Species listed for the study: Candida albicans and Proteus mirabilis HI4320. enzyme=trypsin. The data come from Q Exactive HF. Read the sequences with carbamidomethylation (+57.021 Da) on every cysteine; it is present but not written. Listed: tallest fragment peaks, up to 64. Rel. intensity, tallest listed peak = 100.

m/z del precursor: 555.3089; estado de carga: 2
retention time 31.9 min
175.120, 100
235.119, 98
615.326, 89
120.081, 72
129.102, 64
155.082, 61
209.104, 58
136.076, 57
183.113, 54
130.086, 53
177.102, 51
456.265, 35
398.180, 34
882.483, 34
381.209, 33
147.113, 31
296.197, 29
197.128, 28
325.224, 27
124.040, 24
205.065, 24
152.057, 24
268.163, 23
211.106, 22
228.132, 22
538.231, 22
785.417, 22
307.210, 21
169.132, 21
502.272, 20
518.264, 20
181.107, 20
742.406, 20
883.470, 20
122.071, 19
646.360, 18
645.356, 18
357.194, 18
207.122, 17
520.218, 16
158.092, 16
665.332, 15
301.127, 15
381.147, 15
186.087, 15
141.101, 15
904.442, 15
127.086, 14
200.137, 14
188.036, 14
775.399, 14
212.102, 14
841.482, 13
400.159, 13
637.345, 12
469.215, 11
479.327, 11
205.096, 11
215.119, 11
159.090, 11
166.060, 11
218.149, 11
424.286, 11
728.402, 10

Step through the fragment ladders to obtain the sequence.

The precursor appears at m/z 555.3089 with charge 2+; its neutral mass is 1108.603 Da.

y series, read from the C-terminus, beginning at water plus a proton (19.018):
y1 147.113: +128.095 = K
y2 218.149: +71.036 = A
y3 381.209: +163.060 = Y
y4 518.264: +137.055 = H
y5 615.326: +97.062 = P
y6 728.402: +113.076 = L/I
y7 785.417: +57.015 = G
y8 882.483: +97.066 = P
Going from the last y ion to the whole peptide (MH+): 227.13 = perhaps A + R, or L/I + N, or Q + V (order unknown)

The steps fix [gap 227.13]PGLPHYAK, where a mass stands for residues that they leave open. Read L as L or I.

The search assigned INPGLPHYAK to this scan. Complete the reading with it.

Gap 227.13 -> IN (227.127)
The whole peptide comes to 1108.603 Da, against 1108.603 measured.

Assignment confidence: high
What each peak is: {"y1": 147.11, "y2": 218.15, "y3": 381.21, "y4": 518.26, "y5": 615.33, "y6": 728.40, "y7": 785.42, "y8": 882.48, "b2": 228.13, "y1-H2O": 129.10, "y1-NH3": 130.09, "b2-NH3": 211.11, "a2": 200.14, "int. PGL": 268.16, "int. PHY": 398.18, "int. PHYA": 469.22, "int. PGLPH": 502.27, "int. PGLPHY": 665.33, "Imm-Y": 136.08}